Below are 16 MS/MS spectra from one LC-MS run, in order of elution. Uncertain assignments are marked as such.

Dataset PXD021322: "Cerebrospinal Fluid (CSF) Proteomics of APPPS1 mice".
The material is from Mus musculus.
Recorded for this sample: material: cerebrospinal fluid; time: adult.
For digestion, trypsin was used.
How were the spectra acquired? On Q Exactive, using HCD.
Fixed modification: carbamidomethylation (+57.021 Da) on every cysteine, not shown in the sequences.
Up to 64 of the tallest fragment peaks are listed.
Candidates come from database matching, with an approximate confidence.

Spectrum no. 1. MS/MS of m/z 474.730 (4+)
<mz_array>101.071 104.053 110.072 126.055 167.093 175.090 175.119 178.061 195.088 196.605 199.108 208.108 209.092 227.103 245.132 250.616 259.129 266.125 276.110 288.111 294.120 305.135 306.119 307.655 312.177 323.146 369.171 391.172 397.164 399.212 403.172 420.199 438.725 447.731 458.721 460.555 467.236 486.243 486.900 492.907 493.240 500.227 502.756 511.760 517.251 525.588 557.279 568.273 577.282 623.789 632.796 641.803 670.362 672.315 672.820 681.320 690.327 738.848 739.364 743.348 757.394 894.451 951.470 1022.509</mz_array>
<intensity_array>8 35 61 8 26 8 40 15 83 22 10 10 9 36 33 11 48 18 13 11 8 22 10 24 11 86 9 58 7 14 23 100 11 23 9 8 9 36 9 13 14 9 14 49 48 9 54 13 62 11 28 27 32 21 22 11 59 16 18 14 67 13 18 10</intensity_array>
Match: GHQPPPEMAGHSLASSHR (0.99)
Modifications: none
Labelled peaks: 101.071 Q immonium; 104.053 M immonium; 110.072 H immonium; 167.093 a2; 175.119 y1; 195.088 b2; 199.108 internal PE-CO; 209.092 internal PE-H2O; 227.103 internal PE; 250.616 b5-NH3(2+); 259.129 b5(2+); 266.125 internal HQ; 305.135 b3-H2O; 306.119 b3-NH3; 307.655 b6(2+); 312.177 y2; 323.146 b3; 397.164 internal MAGH; 399.212 y3; 403.172 b4-NH3; 420.199 b4; 438.725 y8-H2O(2+); 447.731 y8(2+); 460.555 y13(3+); 467.236 y9-H2O(2+); 486.243 y4; 492.907 y14(3+); 493.240 y14(3+) isotope; 500.227 b5-NH3; 502.756 y10-H2O(2+); 511.760 y10(2+); 517.251 b5; 557.279 y5; 568.273 y11-H2O(2+); 577.282 y11(2+); 632.796 y12-H2O(2+); 641.803 y12(2+); 670.362 y6; 681.320 y13-H2O(2+); 690.327 y13(2+); 738.848 y14(2+); 743.348 b7; 757.394 y7; 894.451 y8; 951.470 y9; 1022.509 y10

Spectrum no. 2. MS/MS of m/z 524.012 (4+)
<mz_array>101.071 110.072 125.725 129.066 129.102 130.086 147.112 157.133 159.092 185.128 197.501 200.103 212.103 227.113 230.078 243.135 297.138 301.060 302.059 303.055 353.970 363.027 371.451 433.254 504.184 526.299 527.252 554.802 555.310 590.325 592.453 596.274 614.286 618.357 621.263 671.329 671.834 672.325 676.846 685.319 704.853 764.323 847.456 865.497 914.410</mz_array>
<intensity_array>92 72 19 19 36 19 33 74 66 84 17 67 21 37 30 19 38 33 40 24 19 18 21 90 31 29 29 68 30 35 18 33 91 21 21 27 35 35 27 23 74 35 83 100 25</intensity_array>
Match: SRPGESAGGDAGWPNKHTLR (0.90)
Modifications: none
Labelled peaks: 101.071 internal AG-CO; 110.072 H immonium; 129.066 internal AG; 159.092 W immonium; 212.103 internal PN; 227.113 b2-NH3; 230.078 internal GGD; 433.254 y7(2+); 526.299 y8(2+); 527.252 b5; 554.802 y9(2+); 590.325 y10(2+); 596.274 b6-H2O; 614.286 b6; 685.319 b7; 704.853 y13(2+); 865.497 y7; 914.410 b10

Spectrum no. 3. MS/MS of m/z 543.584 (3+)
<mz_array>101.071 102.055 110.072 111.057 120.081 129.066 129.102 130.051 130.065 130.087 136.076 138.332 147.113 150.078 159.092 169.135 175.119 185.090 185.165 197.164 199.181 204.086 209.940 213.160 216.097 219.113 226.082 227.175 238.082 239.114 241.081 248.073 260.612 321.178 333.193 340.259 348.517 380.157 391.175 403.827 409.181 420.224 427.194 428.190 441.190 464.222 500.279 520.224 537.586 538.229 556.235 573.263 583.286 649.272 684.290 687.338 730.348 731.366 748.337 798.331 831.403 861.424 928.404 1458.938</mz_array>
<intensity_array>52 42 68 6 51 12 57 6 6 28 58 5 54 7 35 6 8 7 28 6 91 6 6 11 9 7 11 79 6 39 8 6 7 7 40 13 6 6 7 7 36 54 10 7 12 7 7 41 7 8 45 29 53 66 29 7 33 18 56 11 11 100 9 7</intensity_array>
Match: HTSTEQNTFYSWK (0.99)
Modifications: none
Labelled peaks: 101.071 Q immonium; 102.055 E immonium; 110.072 H immonium; 111.057 b2-H2O(2+); 120.081 F immonium; 129.102 y1-H2O; 130.087 y1-NH3; 136.076 Y immonium; 147.113 y1; 159.092 W immonium; 216.097 internal NT; 239.114 b2; 333.193 y2; 409.181 b4-H2O; 420.224 y3; 427.194 b4; 441.190 b8-H2O(2+); 464.222 y7-H2O(2+); 538.229 b5-H2O; 556.235 b5; 583.286 y4; 684.290 b6; 730.348 y5; 798.331 b7; 831.403 y6

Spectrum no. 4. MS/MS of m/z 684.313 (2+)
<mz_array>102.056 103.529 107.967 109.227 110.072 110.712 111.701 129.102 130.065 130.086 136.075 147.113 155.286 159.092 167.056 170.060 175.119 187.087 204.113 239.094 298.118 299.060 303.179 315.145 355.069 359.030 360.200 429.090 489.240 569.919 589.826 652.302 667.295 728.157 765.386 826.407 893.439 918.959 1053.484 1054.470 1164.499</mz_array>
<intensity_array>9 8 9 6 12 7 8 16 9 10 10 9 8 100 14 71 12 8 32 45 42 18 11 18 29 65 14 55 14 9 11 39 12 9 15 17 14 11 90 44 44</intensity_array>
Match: WQCQLYEGQR (0.99)
Modifications: only the fixed ones
Labelled peaks: 102.056 E immonium; 136.075 Y immonium; 159.092 W immonium; 175.119 y1; 298.118 b2-NH3; 303.179 y2; 315.145 b2; 360.200 y3; 489.240 y4; 652.302 y5; 765.386 y6; 893.439 y7; 1053.484 y8; 1164.499 y9-NH3

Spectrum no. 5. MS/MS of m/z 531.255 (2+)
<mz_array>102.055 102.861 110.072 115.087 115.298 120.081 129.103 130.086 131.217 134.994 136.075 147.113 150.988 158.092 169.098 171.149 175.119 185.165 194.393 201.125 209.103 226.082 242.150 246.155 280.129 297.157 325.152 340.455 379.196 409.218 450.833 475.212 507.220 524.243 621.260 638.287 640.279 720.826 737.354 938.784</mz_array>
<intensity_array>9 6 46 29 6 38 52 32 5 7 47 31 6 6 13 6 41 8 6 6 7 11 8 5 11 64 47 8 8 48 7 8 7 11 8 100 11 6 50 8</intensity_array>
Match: [Gln->pyro-Glu]-QNVVNDYAR (0.99)
Modifications: cyclisation to pyroglutamate on the N-terminus
Labelled peaks: 136.075 Y immonium; 158.092 y1-NH3; 175.119 y1; 226.082 b2; 246.155 y2; 297.157 a3; 325.152 b3; 409.218 y3; 507.220 y4-NH3; 524.243 y4; 621.260 y5-NH3; 638.287 y5; 737.354 y6

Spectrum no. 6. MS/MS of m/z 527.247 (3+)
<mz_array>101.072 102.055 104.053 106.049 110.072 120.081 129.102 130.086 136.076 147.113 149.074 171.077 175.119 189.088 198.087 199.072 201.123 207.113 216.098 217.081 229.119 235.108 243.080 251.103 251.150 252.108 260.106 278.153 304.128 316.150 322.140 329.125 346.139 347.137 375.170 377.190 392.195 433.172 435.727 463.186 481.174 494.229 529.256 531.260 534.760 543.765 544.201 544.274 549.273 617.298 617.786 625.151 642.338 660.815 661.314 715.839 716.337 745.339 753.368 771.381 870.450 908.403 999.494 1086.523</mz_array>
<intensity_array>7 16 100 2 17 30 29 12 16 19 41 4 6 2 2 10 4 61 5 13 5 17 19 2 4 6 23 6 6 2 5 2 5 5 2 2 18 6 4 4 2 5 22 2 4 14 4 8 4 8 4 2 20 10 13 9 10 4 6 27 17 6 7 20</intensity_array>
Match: MQSFSEVELHNMK (0.99)
Modifications: none
Labelled peaks: 101.072 Q immonium; 102.055 E immonium; 104.053 M immonium; 110.072 H immonium; 120.081 F immonium; 129.102 y1-H2O; 130.086 y1-NH3; 147.113 y1; 189.088 internal SE-CO; 198.087 internal QS-H2O; 199.072 internal SE-H2O; 201.123 internal EV-CO; 207.113 internal SF-CO; 216.098 internal QS; 217.081 internal SE; 229.119 internal EV; 235.108 internal SF; 243.080 b2-NH3; 251.150 internal LH; 252.108 internal HN; 260.106 b2; 278.153 y2; 304.128 internal SFS-H2O; 316.150 internal SEV; 322.140 internal SFS; 329.125 b3-H2O; 347.137 b3; 375.170 y3-NH3; 377.190 y6-H2O(2+); 392.195 y3; 435.727 y7(2+); 529.256 y4; 534.760 y9-H2O(2+); 543.765 y9(2+); 617.298 y10(2+); 642.338 y5; 660.815 y11(2+); 661.314 y11(2+) isotope; 715.839 y12-H2O(2+); 716.337 y12-NH3(2+); 753.368 y6-H2O; 771.381 y6; 870.450 y7; 999.494 y8; 1086.523 y9

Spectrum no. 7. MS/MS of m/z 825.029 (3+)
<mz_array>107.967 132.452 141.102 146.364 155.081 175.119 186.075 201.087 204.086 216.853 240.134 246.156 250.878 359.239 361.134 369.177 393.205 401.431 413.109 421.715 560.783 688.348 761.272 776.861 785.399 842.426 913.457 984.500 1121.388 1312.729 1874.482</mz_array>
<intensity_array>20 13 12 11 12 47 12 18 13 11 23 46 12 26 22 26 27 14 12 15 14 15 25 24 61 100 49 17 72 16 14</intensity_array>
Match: SSGEPGCSCAQPAAEAAGPGWAQAR (0.90)
Modifications: only the fixed ones
Labelled peaks: 155.081 internal PG; 175.119 y1; 201.087 internal AE; 240.134 internal PAA; 246.156 y2; 361.134 b4; 369.177 internal PAAE; 393.205 y7(2+); 421.715 y8(2+); 688.348 y6; 785.399 y7; 842.426 y8; 913.457 y9; 984.500 y10; 1121.388 b11

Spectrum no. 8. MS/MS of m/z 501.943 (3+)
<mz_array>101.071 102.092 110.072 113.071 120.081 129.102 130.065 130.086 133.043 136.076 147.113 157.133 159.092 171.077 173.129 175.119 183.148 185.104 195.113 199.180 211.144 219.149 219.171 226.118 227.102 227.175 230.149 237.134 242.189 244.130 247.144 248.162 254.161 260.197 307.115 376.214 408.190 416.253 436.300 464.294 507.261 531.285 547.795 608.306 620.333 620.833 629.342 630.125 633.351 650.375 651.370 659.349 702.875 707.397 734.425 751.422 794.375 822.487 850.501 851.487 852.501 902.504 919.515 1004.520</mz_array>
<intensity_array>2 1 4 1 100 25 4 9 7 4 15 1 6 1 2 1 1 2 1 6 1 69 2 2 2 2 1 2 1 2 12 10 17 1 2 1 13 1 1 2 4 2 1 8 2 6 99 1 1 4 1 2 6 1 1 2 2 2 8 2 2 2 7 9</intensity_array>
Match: VFPRPLWTVCTK (0.99)
Modifications: only the fixed ones
Labelled peaks: 120.081 F immonium; 129.102 y1-H2O; 130.086 y1-NH3; 133.043 C(cam) immonium; 147.113 y1; 159.092 W immonium; 183.148 internal PL-CO; 211.144 internal PL; 219.149 a2; 230.149 y2-H2O; 247.144 b2; 248.162 y2; 254.161 internal PR; 408.190 y3; 464.294 internal PRPL; 507.261 y4; 608.306 y5; 620.333 y10-H2O(2+); 620.833 y10-NH3(2+); 629.342 y10(2+); 650.375 internal PRPLW; 702.875 y11(2+); 751.422 internal PRPLWT; 1004.520 y8

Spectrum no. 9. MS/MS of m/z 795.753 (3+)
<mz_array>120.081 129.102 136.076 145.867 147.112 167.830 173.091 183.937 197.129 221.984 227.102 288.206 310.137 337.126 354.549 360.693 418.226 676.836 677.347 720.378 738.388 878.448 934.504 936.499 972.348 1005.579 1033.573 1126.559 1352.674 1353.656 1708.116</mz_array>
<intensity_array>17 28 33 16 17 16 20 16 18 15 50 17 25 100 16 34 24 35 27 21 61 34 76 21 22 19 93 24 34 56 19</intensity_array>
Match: RPAAASPSPVVPETFPYETAVAK (0.90)
Modifications: none
Labelled peaks: 120.081 F immonium; 129.102 y1-H2O; 136.076 Y immonium; 147.112 y1; 173.091 internal TA; 197.129 internal PV; 227.102 internal PE; 360.693 b8-H2O(2+); 418.226 b9(2+); 676.836 y12(2+); 720.378 b8-H2O; 738.388 b8; 878.448 y8; 934.504 b10; 1005.579 a11; 1033.573 b11; 1126.559 y10; 1352.674 y12

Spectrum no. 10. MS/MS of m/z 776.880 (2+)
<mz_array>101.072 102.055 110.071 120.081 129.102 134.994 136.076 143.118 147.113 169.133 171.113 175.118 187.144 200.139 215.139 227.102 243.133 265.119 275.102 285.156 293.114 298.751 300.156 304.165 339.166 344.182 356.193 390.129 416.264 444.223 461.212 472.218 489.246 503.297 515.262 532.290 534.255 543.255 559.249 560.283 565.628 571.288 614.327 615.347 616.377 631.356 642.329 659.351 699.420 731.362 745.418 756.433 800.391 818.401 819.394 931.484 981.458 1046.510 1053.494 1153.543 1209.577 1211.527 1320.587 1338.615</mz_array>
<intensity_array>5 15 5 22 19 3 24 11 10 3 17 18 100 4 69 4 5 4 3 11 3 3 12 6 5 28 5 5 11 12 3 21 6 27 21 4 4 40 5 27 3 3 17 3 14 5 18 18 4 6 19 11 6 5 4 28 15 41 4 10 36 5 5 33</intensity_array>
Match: TLEYDGEEISGLAR (0.99)
Modifications: none
Labelled peaks: 102.055 E immonium; 136.076 Y immonium; 143.118 internal GL-CO; 171.113 internal GL; 175.118 y1; 187.144 a2; 215.139 b2; 243.133 internal LE; 265.119 internal EY-CO; 275.102 internal EY-H2O; 293.114 internal EY; 344.182 b3; 416.264 y4; 503.297 y5; 616.377 y6; 745.418 y7; 931.484 y9; 1046.510 y10; 1209.577 y11; 1338.615 y12

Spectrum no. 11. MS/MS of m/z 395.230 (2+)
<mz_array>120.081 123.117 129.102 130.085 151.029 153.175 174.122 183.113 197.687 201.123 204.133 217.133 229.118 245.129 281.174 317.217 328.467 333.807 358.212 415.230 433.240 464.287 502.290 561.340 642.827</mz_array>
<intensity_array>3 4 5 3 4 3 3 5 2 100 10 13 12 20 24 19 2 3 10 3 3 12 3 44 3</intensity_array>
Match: DLPFLGK (0.75)
Labelled peaks: 120.081 F immonium; 129.102 y1-H2O; 130.085 y1-NH3; 201.123 a2; 204.133 y2; 217.133 internal PF-CO; 229.118 b2; 245.129 internal PF; 281.174 y5(2+); 317.217 y3; 358.212 internal LPF; 464.287 y4; 561.340 y5

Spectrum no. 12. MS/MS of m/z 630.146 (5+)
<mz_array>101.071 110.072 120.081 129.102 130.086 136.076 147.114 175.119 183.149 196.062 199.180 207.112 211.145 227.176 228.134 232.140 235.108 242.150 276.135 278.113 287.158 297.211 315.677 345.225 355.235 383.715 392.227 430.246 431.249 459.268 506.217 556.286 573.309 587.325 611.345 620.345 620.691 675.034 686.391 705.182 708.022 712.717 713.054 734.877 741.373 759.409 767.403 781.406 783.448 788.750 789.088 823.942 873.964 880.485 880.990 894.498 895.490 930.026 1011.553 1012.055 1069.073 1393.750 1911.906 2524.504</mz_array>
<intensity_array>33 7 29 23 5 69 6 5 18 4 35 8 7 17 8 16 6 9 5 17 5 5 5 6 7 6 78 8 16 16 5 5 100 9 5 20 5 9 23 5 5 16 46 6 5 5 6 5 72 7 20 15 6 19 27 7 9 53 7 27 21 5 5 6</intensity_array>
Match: ILQIEKEGAIHREELVYNLDPLNNLGR (0.99)
Modifications: none
Labelled peaks: 101.071 Q immonium; 110.072 H immonium; 136.076 Y immonium; 175.119 y1; 183.149 internal PL-CO; 199.180 a2; 211.145 internal PL; 227.176 b2; 228.134 internal NL; 232.140 y2; 242.150 internal LQ; 278.113 internal YN; 287.158 y5(2+); 345.225 y3; 355.235 b3; 383.715 y7-NH3(2+); 392.227 y7(2+); 459.268 y4; 556.286 y5-NH3; 573.309 y5; 587.325 b15(3+); 620.345 b16(3+); 686.391 y6; 712.717 b18(3+); 783.448 y7; 788.750 b20(3+); 789.088 b20(3+) isotope; 823.942 b14(2+); 880.485 b15(2+); 880.990 b15(2+) isotope; 894.498 b8-NH3; 930.026 b16(2+); 1011.553 y9

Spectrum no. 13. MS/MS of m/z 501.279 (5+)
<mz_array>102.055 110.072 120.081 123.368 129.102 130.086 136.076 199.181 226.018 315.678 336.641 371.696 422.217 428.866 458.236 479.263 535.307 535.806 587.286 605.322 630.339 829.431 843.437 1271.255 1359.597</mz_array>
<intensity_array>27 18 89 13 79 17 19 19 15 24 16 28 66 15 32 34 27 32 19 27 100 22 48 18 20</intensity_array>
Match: KMVEEIVKYEALLLTHETSIR (0.60)
Labelled peaks: 102.055 E immonium; 110.072 H immonium; 136.076 Y immonium; 371.696 y6(2+); 422.217 y7(2+); 535.307 y9(2+); 535.806 y9(2+) isotope; 605.322 y5; 843.437 y7

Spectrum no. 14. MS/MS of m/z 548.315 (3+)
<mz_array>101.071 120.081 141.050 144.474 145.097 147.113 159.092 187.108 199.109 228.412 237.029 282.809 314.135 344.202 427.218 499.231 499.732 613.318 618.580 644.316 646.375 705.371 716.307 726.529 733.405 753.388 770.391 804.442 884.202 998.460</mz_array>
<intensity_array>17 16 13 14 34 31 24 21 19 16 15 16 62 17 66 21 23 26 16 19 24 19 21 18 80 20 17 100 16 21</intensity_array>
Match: VSIPTDLIASSGEIIK (0.90)
Modifications: none
Labelled peaks: 147.113 y1; 187.108 b2; 314.135 internal PTD; 427.218 internal IPTD; 613.318 b6; 646.375 y6; 733.405 y7; 804.442 y8

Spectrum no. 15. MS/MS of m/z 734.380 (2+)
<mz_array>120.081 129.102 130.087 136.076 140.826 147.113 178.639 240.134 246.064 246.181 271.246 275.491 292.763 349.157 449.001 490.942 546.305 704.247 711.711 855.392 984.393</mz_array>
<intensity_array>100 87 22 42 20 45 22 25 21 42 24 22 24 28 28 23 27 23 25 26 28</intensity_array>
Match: none found

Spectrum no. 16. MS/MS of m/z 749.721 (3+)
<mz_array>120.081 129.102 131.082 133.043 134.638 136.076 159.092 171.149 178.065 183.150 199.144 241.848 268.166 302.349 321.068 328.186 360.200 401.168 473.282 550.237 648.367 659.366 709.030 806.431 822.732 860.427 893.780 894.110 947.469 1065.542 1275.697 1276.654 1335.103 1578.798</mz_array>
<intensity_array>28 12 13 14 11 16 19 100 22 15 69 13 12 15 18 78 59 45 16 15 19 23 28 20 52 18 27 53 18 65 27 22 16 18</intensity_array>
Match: VVEMPSTDLPLGTTFWLGQR (0.90)
Modifications: none
Labelled peaks: 120.081 F immonium; 159.092 W immonium; 171.149 a2; 199.144 b2; 268.166 internal PLG; 328.186 b3; 360.200 y3; 401.168 internal PSTD; 473.282 y4; 659.366 y5; 806.431 y6; 1065.542 y9; 1275.697 y11